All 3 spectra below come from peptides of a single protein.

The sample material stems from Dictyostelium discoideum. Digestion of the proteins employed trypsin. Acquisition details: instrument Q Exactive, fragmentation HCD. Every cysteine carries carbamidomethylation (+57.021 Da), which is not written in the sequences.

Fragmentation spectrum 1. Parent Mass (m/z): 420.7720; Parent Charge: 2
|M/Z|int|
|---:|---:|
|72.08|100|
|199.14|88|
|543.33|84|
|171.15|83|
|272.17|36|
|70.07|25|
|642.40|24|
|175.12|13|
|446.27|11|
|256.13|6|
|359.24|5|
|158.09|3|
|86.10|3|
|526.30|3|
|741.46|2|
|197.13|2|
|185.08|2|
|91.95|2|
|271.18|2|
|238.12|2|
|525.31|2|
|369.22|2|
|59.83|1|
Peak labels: [(70.07, "Imm-P"), (72.08, "Imm-V"), (86.10, "Imm-L/I"), (158.09, "y1-NH3+"), (171.15, "a2+"), (175.12, "y1+"), (197.13, "int VP"), (199.14, "b2+"), (238.12, "int PSA-H2O"), (256.13, "int PSA"), (271.18, "y2-NH3+"), (272.17, "y5++"), (359.24, "y3+"), (369.22, "int PSAL"), (446.27, "y4+"), (525.31, "y5-H2O+"), (526.30, "y5-NH3+"), (543.33, "y5+"), (642.40, "y6+"), (741.46, "y7+")]
Call: VVVPSALR (0.99)

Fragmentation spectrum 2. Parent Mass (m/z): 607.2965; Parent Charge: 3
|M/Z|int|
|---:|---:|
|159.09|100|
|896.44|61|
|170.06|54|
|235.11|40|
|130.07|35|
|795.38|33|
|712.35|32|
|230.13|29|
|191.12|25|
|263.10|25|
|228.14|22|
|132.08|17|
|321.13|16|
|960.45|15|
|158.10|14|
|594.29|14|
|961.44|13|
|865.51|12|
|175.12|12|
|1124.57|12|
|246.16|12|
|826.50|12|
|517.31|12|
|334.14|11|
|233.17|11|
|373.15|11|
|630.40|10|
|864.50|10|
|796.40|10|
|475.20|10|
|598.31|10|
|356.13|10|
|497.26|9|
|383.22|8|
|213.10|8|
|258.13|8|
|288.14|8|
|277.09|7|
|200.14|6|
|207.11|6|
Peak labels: [(159.09, "Imm-W"), (175.12, "y1+"), (230.13, "a2+"), (246.16, "y2+"), (258.13, "b2+"), (334.14, "int ADF"), (373.15, "b3+"), (383.22, "y3+"), (497.26, "y4+"), (594.29, "y10++"), (598.31, "y5+"), (712.35, "y6+"), (896.44, "y8-CH4SO+"), (960.45, "y8+")]
Call: WADFLNLTM[Oxidation]NTNHAR (0.99)

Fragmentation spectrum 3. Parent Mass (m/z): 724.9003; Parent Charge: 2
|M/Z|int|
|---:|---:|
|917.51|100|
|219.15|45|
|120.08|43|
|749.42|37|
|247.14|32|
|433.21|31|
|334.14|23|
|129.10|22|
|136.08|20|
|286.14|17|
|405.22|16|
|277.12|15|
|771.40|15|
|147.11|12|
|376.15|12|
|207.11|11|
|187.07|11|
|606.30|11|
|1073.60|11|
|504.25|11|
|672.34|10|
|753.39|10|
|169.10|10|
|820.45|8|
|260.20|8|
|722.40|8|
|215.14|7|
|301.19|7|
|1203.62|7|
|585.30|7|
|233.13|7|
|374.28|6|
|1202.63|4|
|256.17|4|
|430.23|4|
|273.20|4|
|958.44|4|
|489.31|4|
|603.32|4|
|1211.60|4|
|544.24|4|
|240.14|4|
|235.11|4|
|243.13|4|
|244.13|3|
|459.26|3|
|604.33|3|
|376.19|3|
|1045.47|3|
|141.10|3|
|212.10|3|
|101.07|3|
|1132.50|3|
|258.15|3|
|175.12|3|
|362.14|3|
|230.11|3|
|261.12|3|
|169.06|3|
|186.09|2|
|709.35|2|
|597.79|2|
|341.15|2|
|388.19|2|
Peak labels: [(120.08, "Imm-F"), (129.10, "y1-H2O+"), (136.08, "Imm-Y"), (141.10, "int PA-CO"), (147.11, "y1+"), (169.06, "int EG-H2O"), (169.10, "int PA"), (187.07, "int EG"), (219.15, "a2+"), (233.13, "int PY-CO"), (244.13, "int DK"), (247.14, "b2+"), (261.12, "int PY"), (277.12, "int FE"), (286.14, "int EGV"), (334.14, "int FEG"), (374.28, "y3+"), (376.15, "int PYD"), (376.19, "b3+"), (405.22, "a4+"), (433.21, "b4+"), (459.26, "y8++"), (489.31, "y4+"), (504.25, "int PYDK"), (544.24, "int PAPYD"), (603.32, "int PYDKV"), (672.34, "int PAPYDK"), (749.42, "y6+"), (820.45, "y7+"), (917.51, "y8+"), (1073.60, "y10+"), (1202.63, "y11+"), (1203.62, "b11+")]
Call: VFEGVPAPYDKVK (0.99)

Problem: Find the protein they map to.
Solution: Large ribosomal subunit protein uL13 (rpl13a, Q553M7).

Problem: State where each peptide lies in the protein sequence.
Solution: WADFLNLTMNTNHAR (54-68), VFEGVPAPYDKVK (104-116), VVVPSALR (118-125).

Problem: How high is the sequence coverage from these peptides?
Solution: The coverage comes to 36 of 187 residues, or 19%.